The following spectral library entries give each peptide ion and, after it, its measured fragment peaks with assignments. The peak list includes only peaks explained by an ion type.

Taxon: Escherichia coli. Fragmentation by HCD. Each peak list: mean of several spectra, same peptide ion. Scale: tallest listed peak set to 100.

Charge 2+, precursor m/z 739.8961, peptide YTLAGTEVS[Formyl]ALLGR
136.076	100	imm(Y)
158.092	10	y(1)-NH3
175.119	48	y(1)
232.141	8	y(2)
237.123	24	a(2)
242.150	11	internal-LAG
247.108	44	b(2)-H2O
265.118	19	b(2)
300.156	10	internal-S[Formyl]AL
345.225	8	y(3)
360.193	27	b(3)-H2O
644.375	12	y(6)
743.444	13	y(7)
872.481	12	y(8)
973.526	13	y(9)
1012.550	8	y(10)-H2O
1030.554	58	y(10)
1101.593	43	y(11)
1214.674	14	y(12)
Est. probability: 0.99

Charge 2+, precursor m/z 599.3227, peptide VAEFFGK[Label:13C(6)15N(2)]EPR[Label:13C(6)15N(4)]
102.055	27	imm(E)
120.081	74	imm(F)
143.118	48	a(2)
171.112	58	b(2)
173.092	13	internal-AE-CO
185.127	36	y(1)
194.138	16	internal-GK[Label:13C(6)15N(2)]
201.087	20	internal-AE
249.123	14	internal-EF-CO
272.160	3	a(3)
277.118	6	internal-EF
282.179	100	y(2)
300.155	18	b(3)
323.180	7	internal-GK[Label:13C(6)15N(2)]E
348.154	6	internal-AEF
376.213	8	y(6)++
411.222	4	y(3)
449.749	4	y(7)++
470.248	8	internal-FGK[Label:13C(6)15N(2)]E
547.330	6	y(4)
604.352	54	y(5)
751.420	49	y(6)
898.489	31	y(7)
1027.531	18	y(8)
1098.565	9	y(9)
Est. probability: 0.99